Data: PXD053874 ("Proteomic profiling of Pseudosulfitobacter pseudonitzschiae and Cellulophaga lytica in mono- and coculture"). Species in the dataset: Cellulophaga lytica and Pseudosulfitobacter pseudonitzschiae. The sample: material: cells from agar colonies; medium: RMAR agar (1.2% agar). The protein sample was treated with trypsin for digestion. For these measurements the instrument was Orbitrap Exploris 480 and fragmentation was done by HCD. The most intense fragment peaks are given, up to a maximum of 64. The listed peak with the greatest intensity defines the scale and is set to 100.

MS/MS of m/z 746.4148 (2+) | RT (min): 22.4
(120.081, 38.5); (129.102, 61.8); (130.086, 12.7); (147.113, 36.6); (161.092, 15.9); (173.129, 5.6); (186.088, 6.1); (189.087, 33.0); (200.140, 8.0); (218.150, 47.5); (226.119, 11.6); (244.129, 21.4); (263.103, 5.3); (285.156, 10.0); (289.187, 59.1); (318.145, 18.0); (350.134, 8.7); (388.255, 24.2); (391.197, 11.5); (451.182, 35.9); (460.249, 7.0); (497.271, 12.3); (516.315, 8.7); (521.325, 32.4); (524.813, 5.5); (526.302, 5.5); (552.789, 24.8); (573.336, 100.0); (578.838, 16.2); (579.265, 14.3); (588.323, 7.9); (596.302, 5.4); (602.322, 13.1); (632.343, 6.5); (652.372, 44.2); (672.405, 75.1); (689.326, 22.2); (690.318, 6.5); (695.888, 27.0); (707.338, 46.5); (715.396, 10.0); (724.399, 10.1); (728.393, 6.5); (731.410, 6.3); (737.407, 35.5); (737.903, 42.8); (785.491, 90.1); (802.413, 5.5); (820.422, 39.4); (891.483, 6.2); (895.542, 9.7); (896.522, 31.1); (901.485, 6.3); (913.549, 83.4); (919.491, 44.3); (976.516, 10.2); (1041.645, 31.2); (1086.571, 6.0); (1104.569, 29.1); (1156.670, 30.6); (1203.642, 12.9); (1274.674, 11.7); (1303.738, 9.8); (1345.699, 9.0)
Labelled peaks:
- y1+, 147.113
- y2+, 218.150
- y3+, 289.187
- y4+, 388.255
- y5+, 516.315
- y6+, 573.336
- y7+, 672.405
- y8+, 785.491
- y9+, 913.549
- y10+, 1041.645
- y10++, 521.325
- y11+, 1156.670
- y11++, 578.838
- y12+, 1303.738
- y12++, 652.372
- y13++, 695.888
- b2+, 189.087
- b4+, 451.182
- b6+, 707.338
- b7+, 820.422
- b8+, 919.491
- b8++, 460.249
- b9+, 976.516
- b10+, 1104.569
- b10++, 552.789
- b11+, 1203.642
- b11++, 602.322
- b12+, 1274.674
- y1-H2O+, 129.102
- y1-NH3+, 130.086
- y2-H2O+, 200.140
- y9-NH3+, 896.522
- b3-H2O+, 318.145
- b6-H2O+, 689.326
- b7-H2O+, 802.413
- b8-H2O+, 901.485
- a2+, 161.092
- parent-H2O++, 737.407
- parent-NH3++, 737.903
- int(GQ), 186.088
- int(DK), 244.129
- int(FD), 263.103
- int(VGQ), 285.156
- int(SFD), 350.134
- int(FDK), 391.197
- immonium F, 120.081
Peptide: TSFDKQLVGQVAAK
Confidence: confident, 99%
Modifications: none; Calculated monoisotopic mass: 1490.8093 Da; Mass error: +3.9 ppm; Share of listed intensity explained: 91%; Bond coverage: 13 of 13; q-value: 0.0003; From protein: Large ribosomal subunit protein uL6 (rplF, F0RF07); Position in protein: 137-150; Stretches of unproven order: none